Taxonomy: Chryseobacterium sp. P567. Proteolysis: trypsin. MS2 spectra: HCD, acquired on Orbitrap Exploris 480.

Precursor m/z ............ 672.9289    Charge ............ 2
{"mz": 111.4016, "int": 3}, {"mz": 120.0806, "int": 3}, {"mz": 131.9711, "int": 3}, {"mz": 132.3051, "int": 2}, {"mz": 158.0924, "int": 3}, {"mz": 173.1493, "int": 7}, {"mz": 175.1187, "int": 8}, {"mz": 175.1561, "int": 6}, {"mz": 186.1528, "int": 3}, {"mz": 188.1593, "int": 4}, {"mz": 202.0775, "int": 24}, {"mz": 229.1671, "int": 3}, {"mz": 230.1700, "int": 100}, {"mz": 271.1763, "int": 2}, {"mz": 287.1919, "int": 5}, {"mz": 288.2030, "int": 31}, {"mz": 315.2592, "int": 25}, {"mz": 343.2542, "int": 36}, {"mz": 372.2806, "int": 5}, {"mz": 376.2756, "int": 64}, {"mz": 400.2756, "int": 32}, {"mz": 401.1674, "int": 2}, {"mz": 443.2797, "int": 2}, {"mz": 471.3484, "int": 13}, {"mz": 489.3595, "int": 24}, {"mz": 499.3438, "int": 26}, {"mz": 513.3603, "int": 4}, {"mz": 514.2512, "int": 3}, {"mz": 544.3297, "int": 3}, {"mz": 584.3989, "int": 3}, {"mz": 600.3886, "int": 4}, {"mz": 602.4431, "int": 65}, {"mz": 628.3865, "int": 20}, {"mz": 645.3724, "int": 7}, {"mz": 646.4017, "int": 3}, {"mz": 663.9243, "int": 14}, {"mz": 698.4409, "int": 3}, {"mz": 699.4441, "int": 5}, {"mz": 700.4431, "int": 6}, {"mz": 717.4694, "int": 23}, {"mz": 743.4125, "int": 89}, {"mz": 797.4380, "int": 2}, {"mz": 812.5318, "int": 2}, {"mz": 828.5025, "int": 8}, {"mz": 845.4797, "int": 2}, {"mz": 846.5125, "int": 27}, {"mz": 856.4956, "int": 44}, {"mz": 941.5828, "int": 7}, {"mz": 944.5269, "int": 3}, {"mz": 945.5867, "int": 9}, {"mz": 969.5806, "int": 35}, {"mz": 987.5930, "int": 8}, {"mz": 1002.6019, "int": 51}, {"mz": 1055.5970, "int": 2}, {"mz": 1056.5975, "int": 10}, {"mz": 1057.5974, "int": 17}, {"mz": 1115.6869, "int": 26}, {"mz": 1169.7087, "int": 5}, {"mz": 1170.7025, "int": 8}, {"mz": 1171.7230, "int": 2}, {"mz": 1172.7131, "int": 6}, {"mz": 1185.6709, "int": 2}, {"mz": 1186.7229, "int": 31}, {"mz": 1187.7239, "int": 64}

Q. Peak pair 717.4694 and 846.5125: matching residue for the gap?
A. Observed 129.0431, residue mass 129.0426, matched to glutamate (E).

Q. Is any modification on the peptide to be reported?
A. Yep: a TMT 6/10/11-plex tag on the N-terminus and a TMT 6/10/11-plex tag on K8.

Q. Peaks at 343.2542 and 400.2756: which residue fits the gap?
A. The gap amounts to 57.0214; the matching residue is glycine (G) at residue mass 57.0215.

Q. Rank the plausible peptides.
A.
1. [TMT6plex]-LGVEDLIK[TMT6plex] (0.99)

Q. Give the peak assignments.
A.
| m/z | ion |
|---|---|
| 230.1700 | cleaved tag |
| 743.4125 | b(5) |
| 602.4431 | y(3) |
| 376.2756 | y(1) |
| 1002.6019 | y(7) |
| 856.4956 | b(6) |
| 343.2542 | b(1) |
| 969.5806 | b(7) |
| 400.2756 | b(2) |
| 846.5125 | y(5) |
| 499.3438 | b(3) |
| 315.2592 | a(1) |
| 489.3595 | y(2) |
| 717.4694 | y(4) |
| 628.3865 | b(4) |
| 663.9243 | precursor-H2O++ |
| 471.3484 | a(3) |
| 945.5867 | y(6) |
| 828.5025 | y(5)-H2O |
| 941.5828 | a(7) |
| 700.4431 | y(4)-NH3 |
| 372.2806 | a(2) |
| 600.3886 | a(4) |
| 401.1674 | int(GVED) |

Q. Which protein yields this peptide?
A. Glutamine synthetase type III (EU348_18090, A0A411DRI2, Chryseobacterium indologenes), residues 667 to 674; the same sequence is also encoded elsewhere (other genes: 1).